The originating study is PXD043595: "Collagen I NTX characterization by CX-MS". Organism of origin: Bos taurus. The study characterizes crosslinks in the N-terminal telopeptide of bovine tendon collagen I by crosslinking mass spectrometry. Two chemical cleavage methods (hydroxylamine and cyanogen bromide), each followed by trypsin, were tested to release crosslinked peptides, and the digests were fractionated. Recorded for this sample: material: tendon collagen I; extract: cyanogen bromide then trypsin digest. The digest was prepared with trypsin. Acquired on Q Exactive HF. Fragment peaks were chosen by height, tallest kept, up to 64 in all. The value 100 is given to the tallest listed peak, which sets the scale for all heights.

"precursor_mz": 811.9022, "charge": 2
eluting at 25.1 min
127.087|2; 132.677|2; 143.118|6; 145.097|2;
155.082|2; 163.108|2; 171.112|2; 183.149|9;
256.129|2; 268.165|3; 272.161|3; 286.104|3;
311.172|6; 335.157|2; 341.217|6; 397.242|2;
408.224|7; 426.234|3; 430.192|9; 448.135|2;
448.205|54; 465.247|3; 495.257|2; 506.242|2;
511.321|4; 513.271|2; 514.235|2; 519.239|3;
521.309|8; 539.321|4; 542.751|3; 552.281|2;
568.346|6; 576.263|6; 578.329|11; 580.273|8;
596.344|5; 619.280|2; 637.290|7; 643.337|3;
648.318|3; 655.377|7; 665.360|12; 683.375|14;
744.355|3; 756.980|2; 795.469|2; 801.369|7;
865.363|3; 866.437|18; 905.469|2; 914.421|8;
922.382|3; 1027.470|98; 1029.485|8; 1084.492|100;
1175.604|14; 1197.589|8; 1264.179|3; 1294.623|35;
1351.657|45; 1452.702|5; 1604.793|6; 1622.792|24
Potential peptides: no reliable match